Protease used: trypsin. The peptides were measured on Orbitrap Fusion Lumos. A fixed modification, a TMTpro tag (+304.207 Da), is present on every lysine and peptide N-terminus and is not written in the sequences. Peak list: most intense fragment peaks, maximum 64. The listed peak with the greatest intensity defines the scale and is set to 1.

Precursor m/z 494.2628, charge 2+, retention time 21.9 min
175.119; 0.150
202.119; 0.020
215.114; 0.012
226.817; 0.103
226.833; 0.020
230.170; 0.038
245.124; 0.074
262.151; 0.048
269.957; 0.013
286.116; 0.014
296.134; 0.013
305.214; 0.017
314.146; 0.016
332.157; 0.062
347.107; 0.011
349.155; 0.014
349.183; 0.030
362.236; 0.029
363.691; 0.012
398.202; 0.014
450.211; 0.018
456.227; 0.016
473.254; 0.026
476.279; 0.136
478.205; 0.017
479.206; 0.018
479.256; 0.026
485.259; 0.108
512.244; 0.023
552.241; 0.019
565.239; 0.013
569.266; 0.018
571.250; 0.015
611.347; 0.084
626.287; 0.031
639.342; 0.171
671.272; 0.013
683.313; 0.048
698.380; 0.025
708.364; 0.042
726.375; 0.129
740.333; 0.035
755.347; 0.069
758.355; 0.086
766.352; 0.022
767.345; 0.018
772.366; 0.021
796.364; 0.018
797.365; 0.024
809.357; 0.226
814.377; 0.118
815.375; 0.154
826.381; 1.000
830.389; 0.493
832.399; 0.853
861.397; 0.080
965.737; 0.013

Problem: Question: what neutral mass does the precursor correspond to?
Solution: The calculation (m/z − 1.00728) × 2 returns 986.511 Da.

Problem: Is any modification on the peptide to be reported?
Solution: Negative.

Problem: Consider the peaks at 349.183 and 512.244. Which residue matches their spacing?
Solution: The peaks are 163.061 apart, matching tyrosine (Y) with residue mass 163.063.

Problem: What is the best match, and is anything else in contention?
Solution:
- GGGYSSR, firm

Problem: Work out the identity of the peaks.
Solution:
b4	639.342
y1	175.119
b3	476.279
b5	726.375
parent-18^2	485.259
a4	611.347
y2-17	245.124
y3-17	332.157
y2	262.151
b5-18	708.364
y6	626.287
y3	349.183
b1	362.236
a5	698.380
y4	512.244
y5-17	552.241
y5	569.266
whole tag	305.214

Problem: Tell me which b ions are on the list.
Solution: b1, b3, b4 and b5.

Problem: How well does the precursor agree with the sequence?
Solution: Taking 494.2626 as the calculated m/z, the error equals +0.5 ppm.

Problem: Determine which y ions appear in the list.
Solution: y1, y2, y3, y4, y5 and y6.